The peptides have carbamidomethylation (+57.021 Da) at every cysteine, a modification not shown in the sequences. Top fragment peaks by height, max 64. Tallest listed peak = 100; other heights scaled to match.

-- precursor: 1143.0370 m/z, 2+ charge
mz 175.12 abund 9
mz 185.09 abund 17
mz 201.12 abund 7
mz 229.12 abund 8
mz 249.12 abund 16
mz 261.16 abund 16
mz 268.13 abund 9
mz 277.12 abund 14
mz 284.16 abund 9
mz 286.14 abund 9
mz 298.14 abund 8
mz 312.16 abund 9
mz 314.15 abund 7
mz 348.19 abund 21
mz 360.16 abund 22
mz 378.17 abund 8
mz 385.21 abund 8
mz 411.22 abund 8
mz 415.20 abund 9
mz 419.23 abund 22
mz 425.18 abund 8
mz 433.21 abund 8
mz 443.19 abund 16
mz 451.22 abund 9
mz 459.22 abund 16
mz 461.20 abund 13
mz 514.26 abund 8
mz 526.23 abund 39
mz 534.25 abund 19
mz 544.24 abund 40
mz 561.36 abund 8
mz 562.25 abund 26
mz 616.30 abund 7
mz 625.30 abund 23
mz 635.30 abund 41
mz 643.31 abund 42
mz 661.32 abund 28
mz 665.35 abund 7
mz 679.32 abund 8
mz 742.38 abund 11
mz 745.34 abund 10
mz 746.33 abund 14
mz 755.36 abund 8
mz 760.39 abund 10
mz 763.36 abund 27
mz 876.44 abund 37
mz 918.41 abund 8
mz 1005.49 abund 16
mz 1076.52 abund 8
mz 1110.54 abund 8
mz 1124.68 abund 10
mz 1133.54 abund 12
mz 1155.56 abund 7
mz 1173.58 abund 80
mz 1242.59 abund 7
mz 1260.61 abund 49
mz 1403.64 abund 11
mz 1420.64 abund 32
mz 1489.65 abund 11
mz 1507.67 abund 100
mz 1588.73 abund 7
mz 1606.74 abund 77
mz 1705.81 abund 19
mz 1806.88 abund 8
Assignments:
ion	m/z
SP internal	185.09
TV internal	201.12
a2	249.12
y3	261.16
b2	277.12
PAE internal	298.14
y4	348.19
b3-H2O	360.16
b3	378.17
PAEL internal	411.22
y5	419.23
FTTT internal	451.22
b4-H2O	461.20
y6	534.25
b5-H2O	562.25
y7	635.30
b6-H2O	661.32
b6	679.32
y8-NH3	746.33
b7-H2O	760.39
y8	763.36
y9	876.44
y10	1005.49
y11	1076.52
y12-H2O	1155.56
y12	1173.58
y13-H2O	1242.59
y13	1260.61
y14	1420.64
y15-H2O	1489.65
y15	1507.67
y16-H2O	1588.73
y16	1606.74
y17	1705.81
Best match: EFTTTVVSCSPAELQTDASGGK
Confidence: confident, 99%
Mods: only the fixed ones
Elemental formula: C95H153N25O38S
Calculated monoisotopic mass: 2284.0529 Da
Explained intensity: 68%
Backbone bonds with an ion: 17 of 21
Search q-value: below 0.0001
Precursor neutral mass: 2284.059 Da
Order taken from the database: E1-F2, G20-K22

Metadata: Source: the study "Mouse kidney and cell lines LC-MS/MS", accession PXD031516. The sample was taken from Mus musculus. Sample details: genotype: wild type. Enzyme: trypsin. The peptide ions were fragmented by HCD.